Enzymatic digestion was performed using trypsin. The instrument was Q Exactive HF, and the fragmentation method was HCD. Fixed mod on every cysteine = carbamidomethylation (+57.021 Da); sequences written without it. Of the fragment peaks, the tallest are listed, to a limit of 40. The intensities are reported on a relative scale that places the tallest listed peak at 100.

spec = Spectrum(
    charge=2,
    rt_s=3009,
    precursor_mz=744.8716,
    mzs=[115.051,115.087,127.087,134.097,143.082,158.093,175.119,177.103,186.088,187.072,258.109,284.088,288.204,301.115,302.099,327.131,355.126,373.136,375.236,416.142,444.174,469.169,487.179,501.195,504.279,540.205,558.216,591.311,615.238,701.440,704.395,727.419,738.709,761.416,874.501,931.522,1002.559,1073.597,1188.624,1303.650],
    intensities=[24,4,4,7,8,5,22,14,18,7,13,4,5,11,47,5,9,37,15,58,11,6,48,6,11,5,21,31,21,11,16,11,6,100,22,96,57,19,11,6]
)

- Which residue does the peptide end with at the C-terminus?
  Arginine [R].

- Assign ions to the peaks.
  175.119 = y1 +R, 288.204 = y2 +L, 375.236 = y3 +S, 504.279 = y4 +E, 591.311 = y5 +S, 704.395 = y6 +L, 761.416 = y7 +G, 874.501 = y8 +L, 931.522 = y9 +G, 1002.559 = y10 +A, 1073.597 = y11 +A, 1188.624 = y12 +D, 1303.650 = y13 +D, 115.051 = b1 +[Carbamyl]-A, 186.088 = b2 +A, 301.115 = b3 +D, 416.142 = b4 +D, 487.179 = b5 +A, 558.216 = b6 +A, 615.238 = b7 +G, 469.169 = b5-H2O, 540.205 = b6-H2O, 158.093 = a2, 115.087 = internal-AA-CO, 143.082 = internal-AA, 187.072 = internal-AD, 258.109 = internal-DAA, 302.099 = internal-ADD, 373.136 = internal-ADDA

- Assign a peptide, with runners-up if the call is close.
  [Carbamyl]-AADDAAGLGLSESLR, probability 0.90

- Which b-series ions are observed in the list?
  b1, b2, b3, b4, b5, b6 and b7.

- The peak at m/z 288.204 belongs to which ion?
  mz=288.204; ion=y2; description=the last 2 residues (LR), charge 1+